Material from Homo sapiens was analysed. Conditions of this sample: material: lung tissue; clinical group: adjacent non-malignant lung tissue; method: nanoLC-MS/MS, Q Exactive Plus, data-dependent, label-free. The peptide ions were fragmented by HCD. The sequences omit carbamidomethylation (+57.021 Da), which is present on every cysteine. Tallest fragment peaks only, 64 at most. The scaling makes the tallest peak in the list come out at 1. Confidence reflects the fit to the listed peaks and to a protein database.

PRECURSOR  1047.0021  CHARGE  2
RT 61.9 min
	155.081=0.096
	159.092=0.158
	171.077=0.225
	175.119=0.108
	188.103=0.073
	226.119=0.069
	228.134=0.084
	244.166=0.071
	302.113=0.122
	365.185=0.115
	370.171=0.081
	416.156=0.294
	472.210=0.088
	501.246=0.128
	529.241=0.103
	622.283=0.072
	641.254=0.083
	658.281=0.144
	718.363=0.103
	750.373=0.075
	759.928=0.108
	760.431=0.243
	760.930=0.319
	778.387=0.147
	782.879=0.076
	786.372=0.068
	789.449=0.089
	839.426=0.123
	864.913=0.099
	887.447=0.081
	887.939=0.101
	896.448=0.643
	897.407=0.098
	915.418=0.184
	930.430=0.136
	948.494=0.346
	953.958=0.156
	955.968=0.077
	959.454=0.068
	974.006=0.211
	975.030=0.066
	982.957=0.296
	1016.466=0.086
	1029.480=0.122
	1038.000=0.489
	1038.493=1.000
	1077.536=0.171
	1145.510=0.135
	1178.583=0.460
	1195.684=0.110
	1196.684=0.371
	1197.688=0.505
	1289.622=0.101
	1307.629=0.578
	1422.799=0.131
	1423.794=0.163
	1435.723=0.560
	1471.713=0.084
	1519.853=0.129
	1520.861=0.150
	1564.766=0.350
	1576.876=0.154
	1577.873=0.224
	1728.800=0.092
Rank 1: WDNLEKETEGLRQEMSK
Posterior probability: 99%
Modified residues: none
Elemental formula: C88H141N25O32S
Theoretical neutral mass: 2091.9895 Da
Share of listed intensity explained: 64%
Protein: Apolipoprotein A-I (APOA1, P02647)
Location: 96-112
Organism: Homo sapiens
Measured neutral mass: 2091.990 Da
Interpreted peaks:
365.185: y3
622.283: y5
778.387: y6
948.494: y8
1077.536: y9
1178.583: y10
1307.629: y11
1435.723: y12
718.363: y12^2
1564.766: y13
782.879: y13^2
839.426: y14^2
896.448: y15^2
953.958: y16^2
302.113: b2
416.156: b3
529.241: b4
658.281: b5
786.372: b6
915.418: b7
1016.466: b8
1145.510: b9
1471.713: b12
1728.800: b14
864.913: b14^2
930.430: b15^2
1289.622: y11-18
887.447: y15-18^2
887.939: y15-17^2
641.254: b5-17
897.407: b7-18
501.246: a4
1038.000: precursor-18^2
1038.493: precursor-17^2
228.134: int NL
159.092: imm W